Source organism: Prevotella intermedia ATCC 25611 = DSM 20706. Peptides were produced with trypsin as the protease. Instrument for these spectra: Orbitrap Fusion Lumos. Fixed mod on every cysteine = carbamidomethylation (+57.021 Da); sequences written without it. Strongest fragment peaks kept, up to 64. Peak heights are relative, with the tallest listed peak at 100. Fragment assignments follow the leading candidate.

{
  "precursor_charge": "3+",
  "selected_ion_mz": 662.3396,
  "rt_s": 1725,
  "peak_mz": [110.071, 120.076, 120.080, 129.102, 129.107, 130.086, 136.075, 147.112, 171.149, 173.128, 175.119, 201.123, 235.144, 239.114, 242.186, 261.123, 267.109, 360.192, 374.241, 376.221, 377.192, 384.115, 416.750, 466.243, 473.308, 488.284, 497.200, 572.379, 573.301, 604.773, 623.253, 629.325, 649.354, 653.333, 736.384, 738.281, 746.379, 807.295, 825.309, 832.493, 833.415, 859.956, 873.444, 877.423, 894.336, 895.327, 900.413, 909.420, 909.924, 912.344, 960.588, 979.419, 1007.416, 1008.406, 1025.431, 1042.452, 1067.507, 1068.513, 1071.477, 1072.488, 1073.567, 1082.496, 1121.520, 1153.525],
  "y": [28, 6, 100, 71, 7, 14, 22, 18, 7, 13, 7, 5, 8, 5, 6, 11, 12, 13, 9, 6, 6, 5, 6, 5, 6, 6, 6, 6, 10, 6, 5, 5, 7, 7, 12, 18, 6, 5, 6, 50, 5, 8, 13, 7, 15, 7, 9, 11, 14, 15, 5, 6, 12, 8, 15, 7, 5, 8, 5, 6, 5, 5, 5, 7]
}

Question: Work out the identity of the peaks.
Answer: 110.071 = H immonium, 129.102 = y1-H2O, 130.086 = y1-NH3, 136.075 = Y immonium, 147.112 = y1, 239.114 = a2, 242.186 = y2-H2O, 267.109 = b2, 360.192 = internal-PYV, 374.241 = y3, 416.750 = y7 2+, 473.308 = y4, 488.284 = internal-KPYV, 572.379 = y5, 573.301 = internal-PYVVN, 623.253 = b5, 738.281 = b6, 807.295 = b7-H2O, 825.309 = b7, 832.493 = y7, 859.956 = y15 2+, 894.336 = b8-H2O, 912.344 = b8, 960.588 = y8, 1007.416 = b9-H2O, 1008.406 = b9-NH3, 1025.431 = b9, 1153.525 = b10

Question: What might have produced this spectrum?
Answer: HENNQDSSLKPYVVNIK (very strong, 99%)

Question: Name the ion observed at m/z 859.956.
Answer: m/z: 859.956 | Ion: y15 2+ | Description: the last 15 residues (NNQDSSLKPYVVNIK), charge 2+

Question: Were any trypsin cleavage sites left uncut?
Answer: Missed cleavages: none.